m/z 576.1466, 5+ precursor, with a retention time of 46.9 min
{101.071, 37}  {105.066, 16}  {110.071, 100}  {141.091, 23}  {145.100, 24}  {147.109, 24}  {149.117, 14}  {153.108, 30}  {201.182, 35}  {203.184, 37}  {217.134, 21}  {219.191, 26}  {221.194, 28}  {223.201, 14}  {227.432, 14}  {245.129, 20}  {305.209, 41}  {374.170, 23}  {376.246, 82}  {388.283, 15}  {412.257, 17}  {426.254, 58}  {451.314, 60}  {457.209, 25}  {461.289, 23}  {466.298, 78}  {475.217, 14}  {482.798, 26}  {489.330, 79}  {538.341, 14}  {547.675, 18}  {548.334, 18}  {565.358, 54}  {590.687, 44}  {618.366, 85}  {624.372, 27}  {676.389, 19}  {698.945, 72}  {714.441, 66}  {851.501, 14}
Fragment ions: Q immonium 101.071 | H immonium 110.071 | PF-CO internal 217.134 | PF internal 245.129 | whole tag 305.209 | PFE internal 374.170 | b1 376.246 | b5++ 426.254 | y1 451.314 | b7+++ 466.298 | PFET internal 475.217 | b6++ 482.798 | b2 489.330 | b9+++ 547.675 | y2-NH3 548.334 | y2 565.358 | b10+++ 590.687 | b11+++ 624.372 | y3-NH3 676.389 | b7++ 698.945 | b4 714.441 | b5 851.501
Top candidate: (itraq8)-ALPQHLK(itraq8)PFETLLSQNK(itraq8) [99%]
Mods: an iTRAQ 8-plex tag on the N-terminus, an iTRAQ 8-plex tag on K7 and an iTRAQ 8-plex tag on K17; Calculated monoisotopic mass: 2875.7052 Da; Explained intensity: 68%; Residues whose order the peaks leave open: P3-Q4, P8-F9, L12-Q15

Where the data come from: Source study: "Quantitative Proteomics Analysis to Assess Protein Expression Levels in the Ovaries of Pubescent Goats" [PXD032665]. The biological source of the sample is Capra hircus. Recorded for this sample: strain: Anhui white goat; material: ovary; itraq mix: prepubertal and pubertal ovaries. Proteolysis: trypsin. The experiment used Q Exactive HF as its mass spectrometer.